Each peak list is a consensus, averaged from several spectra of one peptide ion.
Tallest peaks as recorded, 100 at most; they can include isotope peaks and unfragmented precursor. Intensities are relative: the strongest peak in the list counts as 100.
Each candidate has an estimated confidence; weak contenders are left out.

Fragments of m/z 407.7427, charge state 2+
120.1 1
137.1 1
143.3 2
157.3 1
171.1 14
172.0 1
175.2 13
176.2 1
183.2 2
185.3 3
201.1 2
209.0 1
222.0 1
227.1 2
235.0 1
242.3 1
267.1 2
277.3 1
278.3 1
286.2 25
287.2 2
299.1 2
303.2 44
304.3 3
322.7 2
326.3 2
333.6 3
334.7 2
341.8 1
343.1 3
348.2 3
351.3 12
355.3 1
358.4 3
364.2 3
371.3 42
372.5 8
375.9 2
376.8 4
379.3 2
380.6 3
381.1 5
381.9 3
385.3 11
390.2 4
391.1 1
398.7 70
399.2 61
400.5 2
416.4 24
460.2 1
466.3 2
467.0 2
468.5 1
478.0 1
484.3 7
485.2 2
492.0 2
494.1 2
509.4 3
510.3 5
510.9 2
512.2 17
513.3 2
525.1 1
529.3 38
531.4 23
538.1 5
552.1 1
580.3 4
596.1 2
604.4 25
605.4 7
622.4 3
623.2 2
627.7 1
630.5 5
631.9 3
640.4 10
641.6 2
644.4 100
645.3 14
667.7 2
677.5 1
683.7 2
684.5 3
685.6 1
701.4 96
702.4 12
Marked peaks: 175.2 y1 +R, 303.2 y2 +Q, 416.4 y3 +I, 529.3 y4 +I, 644.4 y5 +D, 701.4 y6 +G, 351.3 y6^2+, 171.1 b2 +IG, 286.2 b3 +D, 512.2 b5 +II, 640.4 b6 +Q, 622.4 b6-H2O, 484.3 a5, 398.7 p-H2O^2+, 513.3 b5 M+1, 641.6 b6 M+1, 645.3 y5 M+1, 702.4 y6 M+1
ID: IGDIIQR (confidence 99%)
Formula: C35H63N11O11; Share of listed intensity explained: 62%; Protein: Anaerobic glycerol-3-phosphate dehydrogenase subunit C (glpC, P0A996); Position in protein: 72-78; Organism: Escherichia coli; Residues the ladder does not order: none

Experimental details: Sample: Escherichia coli. Fragmented using CID. Expect fragment mass errors of up to 0.5 m/z.